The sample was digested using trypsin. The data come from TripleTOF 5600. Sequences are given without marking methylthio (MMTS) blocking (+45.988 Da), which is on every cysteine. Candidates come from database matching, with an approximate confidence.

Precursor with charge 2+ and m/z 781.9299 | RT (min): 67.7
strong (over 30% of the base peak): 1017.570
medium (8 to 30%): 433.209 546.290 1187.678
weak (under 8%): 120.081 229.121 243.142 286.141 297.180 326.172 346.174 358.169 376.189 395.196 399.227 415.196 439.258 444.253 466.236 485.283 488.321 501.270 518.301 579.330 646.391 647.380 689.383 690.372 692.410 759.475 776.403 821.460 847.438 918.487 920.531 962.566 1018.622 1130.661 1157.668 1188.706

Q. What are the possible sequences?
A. DLFGLPVELLAGYR
Confidence: 0.99

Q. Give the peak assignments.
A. 120.081: imm(F), 229.121: b2, 326.172: internal-PVE, 358.169: b3-H2O, 376.189: b3, 395.196: y3, 415.196: b4-H2O, 433.209: b4, 439.258: internal-LPVE, 466.236: y4, 518.301: a5, 546.290: b5, 579.330: y5, 692.410: y6, 821.460: y7, 920.531: y8, 1017.570: y9, 1130.661: y10, 1187.678: y11

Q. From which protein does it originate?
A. Uncharacterized protein (Tb11.01.4210, Q382U2), residues 420 to 433.